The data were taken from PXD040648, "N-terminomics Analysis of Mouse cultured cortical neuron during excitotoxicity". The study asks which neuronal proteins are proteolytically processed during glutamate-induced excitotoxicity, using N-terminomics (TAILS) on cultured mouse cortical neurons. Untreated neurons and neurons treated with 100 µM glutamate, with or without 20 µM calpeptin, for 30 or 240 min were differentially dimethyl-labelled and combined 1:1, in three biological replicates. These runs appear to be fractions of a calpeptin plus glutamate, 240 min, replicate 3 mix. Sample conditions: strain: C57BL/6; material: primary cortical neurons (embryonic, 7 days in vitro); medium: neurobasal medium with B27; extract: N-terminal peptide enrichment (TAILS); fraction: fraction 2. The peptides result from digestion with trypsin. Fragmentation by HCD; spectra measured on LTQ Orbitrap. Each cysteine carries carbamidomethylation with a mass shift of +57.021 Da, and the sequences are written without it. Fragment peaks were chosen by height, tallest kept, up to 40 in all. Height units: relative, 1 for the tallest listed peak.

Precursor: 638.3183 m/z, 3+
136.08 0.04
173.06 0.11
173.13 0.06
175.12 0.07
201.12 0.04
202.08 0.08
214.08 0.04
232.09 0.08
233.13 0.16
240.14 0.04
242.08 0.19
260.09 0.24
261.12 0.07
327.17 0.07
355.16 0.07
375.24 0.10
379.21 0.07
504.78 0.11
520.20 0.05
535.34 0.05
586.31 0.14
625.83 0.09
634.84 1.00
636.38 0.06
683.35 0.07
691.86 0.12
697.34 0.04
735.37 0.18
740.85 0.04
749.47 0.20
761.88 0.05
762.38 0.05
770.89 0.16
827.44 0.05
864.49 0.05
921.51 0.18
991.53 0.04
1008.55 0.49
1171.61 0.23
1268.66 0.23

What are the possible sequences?
DGSLASNPYSGDLTK[Dimethyl]FGR (0.90)

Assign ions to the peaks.
Imm-Y 136.08
b2 173.06
int. SL-28 173.13
y1 175.12
int. SL 201.12
int. SN 202.08
a3 232.09
int. PY-28 233.13
b3-18 242.08
b3 260.09
int. PY 261.12
b4-18 355.16
y6^2+ 375.24
y3 379.21
y9^2+ 504.78
int. PYSGD 520.20
y4 535.34
y10^2+ 586.31
y11-18^2+ 625.83
y11^2+ 634.84
y5 636.38
y12-17^2+ 683.35
y12^2+ 691.86
y13^2+ 735.37
y6 749.47
y14-18^2+ 761.88
y14-17^2+ 762.38
y14^2+ 770.89
y15^2+ 827.44
y7 864.49
y8 921.51
y9 1008.55
y10 1171.61
y11 1268.66